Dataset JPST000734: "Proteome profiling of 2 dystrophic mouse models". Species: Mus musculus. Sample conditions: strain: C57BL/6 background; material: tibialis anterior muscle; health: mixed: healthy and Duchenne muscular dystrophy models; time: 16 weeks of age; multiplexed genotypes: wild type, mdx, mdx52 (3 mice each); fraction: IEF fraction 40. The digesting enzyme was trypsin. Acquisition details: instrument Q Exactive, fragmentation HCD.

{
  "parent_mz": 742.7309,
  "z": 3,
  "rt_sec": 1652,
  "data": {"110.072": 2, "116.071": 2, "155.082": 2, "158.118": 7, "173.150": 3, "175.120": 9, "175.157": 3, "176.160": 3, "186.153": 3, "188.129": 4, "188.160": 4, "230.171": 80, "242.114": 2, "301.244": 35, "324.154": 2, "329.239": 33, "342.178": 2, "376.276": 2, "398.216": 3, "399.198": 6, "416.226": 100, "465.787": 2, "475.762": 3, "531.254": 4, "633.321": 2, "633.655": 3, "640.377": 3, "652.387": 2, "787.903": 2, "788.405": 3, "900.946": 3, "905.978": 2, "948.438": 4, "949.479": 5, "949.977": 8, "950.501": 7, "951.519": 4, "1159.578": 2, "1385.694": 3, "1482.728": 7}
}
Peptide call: [TMT6plex]-VPPEGPK[TMT6plex]DTASSAN[Deamidated]GPSR [0.90]
Mods: a TMT 6/10/11-plex tag on the N-terminus, a TMT 6/10/11-plex tag on K7 and deamidation on N14; Calculated monoisotopic mass: 2225.1694 Da; Precursor error: +0.7 ppm; Matched intensity: 83%; Precursor neutral mass: 2225.171 Da; Residues the ladder does not order: P3-E4, G5-D8, T9-A13, G15-S17
Peaks accounted for: 175.120 (y1 +R); 416.226 (y4 +GPS); 531.254 (y5 +N[Deamidated]); 948.438 (y10); 787.903 (y14^2+); 900.946 (y16^2+ +PE); 949.479 (y17^2+ +P); 633.321 (y17^3+); 329.239 (b1 +[TMT6plex]-V); 652.387 (b4 +PPE); 905.978 (b14^2+); 342.178 (y3-17); 398.216 (y4-18); 399.198 (y4-17); 301.244 (a1); 155.082 (internal-GP); 242.114 (internal-GPS); 324.154 (internal-PPE); 230.171 (intact tag); 633.655 (y17^3+ isotope); 788.405 (y14^2+ isotope); 949.977 (y17^2+ isotope)